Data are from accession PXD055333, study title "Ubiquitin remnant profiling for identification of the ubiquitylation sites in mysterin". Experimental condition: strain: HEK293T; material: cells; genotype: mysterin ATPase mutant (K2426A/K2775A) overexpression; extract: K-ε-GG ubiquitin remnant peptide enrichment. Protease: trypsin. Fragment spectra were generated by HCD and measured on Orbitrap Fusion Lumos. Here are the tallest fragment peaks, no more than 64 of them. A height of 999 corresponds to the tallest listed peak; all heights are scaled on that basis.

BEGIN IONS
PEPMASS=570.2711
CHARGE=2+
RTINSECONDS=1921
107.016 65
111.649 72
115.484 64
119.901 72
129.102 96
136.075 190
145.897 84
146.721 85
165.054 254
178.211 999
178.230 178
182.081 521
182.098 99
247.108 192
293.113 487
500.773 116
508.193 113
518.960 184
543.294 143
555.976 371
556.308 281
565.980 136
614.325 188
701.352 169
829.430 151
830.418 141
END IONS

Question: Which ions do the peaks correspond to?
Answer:
y1 +Y	182.081
b4	543.294
b5 +A	614.325
b6 +S	701.352
b7 +Q	829.430
y2-H2O	293.113
imm Y	136.075

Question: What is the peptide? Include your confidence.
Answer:
1) K(+114.04)ATQASQEY, 0.99